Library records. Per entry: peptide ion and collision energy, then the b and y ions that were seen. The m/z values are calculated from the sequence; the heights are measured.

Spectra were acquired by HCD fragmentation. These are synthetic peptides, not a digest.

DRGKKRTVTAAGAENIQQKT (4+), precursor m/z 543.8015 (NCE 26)
[120.066,11] "y1"
[248.160,17] "y2"
[252.642,4] "y4++"
[272.135,1] "b2"
[309.184,6] "y5++"
[366.206,8] "y6++"
[371.888,2] "b10+++"
[376.219,13] "y3"
[395.567,16] "b11+++"
[414.574,20] "b12+++"
[430.727,5] "y7++"
[438.253,51] "b13+++"
[466.246,3] "y8++"
[481.267,53] "b14+++"
[494.757,3] "y9++"
[504.278,38] "y4"
[519.281,56] "b15+++"
[521.809,5] "b9++"
[556.976,26] "b16+++"
[592.847,32] "b11++"
[599.662,15] "b17+++"
[617.362,16] "y5"
[621.357,58] "b12++"
[642.349,18] "b18+++"
[656.876,75] "b13++"
[685.047,8] "b19+++"
[721.397,57] "b14++"
[731.405,28] "y6"
[778.419,100] "b15++"
[834.961,19] "b16++"
[860.447,8] "y7"
[898.990,8] "b17++"
[963.019,7] "b18++"
[988.506,2] "y9"

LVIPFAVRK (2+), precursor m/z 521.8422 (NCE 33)
[213.160,50] "b2"
[326.244,3] "b3"
[359.224,39] "y6++"
[402.282,1] "y3"
[415.766,9] "y7++"
[473.319,6] "y4"
[620.388,11] "y5"
[717.441,100] "y6"
[830.525,15] "y7"
[929.593,1] "y8"

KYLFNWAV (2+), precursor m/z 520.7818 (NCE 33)
[118.086,93] "y1"
[189.123,65] "y2"
[292.166,14] "b2"
[375.203,25] "y3"
[405.250,41] "b3"
[552.318,44] "b4"
[666.361,74] "b5"
[852.440,100] "b6"
[923.477,32] "b7"

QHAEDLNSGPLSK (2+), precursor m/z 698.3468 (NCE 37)
[147.113,32] "y1"
[234.145,100] "y2"
[266.125,32] "b2"
[337.162,17] "b3"
[347.229,10] "y3"
[444.282,63] "y4"
[448.199,12] "b8++"
[466.204,5] "b4"
[501.303,54] "y5"
[581.231,5] "b5"
[588.335,54] "y6"
[634.318,20] "y12++"
[694.315,5] "b6"
[702.378,39] "y7"
[808.358,2] "b7"
[815.462,29] "y8"
[930.489,34] "y9"
[952.412,10] "b9"
[1059.532,37] "y10"
[1130.569,71] "y11"
[1249.581,2] "b12"

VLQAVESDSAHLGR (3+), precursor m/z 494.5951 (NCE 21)
[213.160,35] "b2"
[341.218,18] "b3"
[345.224,3] "y3"
[412.255,9] "b4"
[421.709,13] "y8++"
[486.231,30] "y9++"
[535.765,34] "y10++"
[571.283,75] "y11++"
[635.313,100] "y12++"
[691.855,13] "y13++"
[755.379,3] "y7"
[842.411,3] "y8"
[971.454,6] "y9"
[1382.702,3] "y13"

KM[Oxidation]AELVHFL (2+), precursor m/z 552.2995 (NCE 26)
[132.102,1] "y1"
[276.138,4] "b2"
[279.170,26] "y2"
[413.218,100] "b7++"
[416.229,22] "y3"
[476.217,2] "b4"
[486.752,53] "b8++"
[488.252,3] "y8++"
[515.298,4] "y4"
[589.301,4] "b5"
[628.382,3] "y5"
[688.370,31] "b6"
[757.424,3] "y6"
[825.429,22] "b7"
[828.461,12] "y7"
[975.497,15] "y8"

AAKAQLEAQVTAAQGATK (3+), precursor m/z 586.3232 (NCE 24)
[143.081,3] "b2"
[147.113,6] "y1"
[248.160,6] "y2"
[356.703,6] "b7++"
[374.203,18] "y8++"
[376.219,9] "y4"
[392.222,12] "b8++"
[423.738,6] "y9++"
[456.251,33] "b9++"
[470.272,12] "b5"
[504.278,12] "y5"
[505.785,24] "b10++"
[523.285,3] "y11++"
[556.309,15] "b11++"
[575.315,48] "y6"
[583.356,12] "b6"
[591.828,3] "b12++"
[646.352,45] "y7"
[712.399,21] "b7"
[747.400,100] "y8"
[783.436,12] "b8"
[846.468,33] "y9"
[911.495,30] "b9"
[974.527,3] "y10"
[1010.563,9] "b10"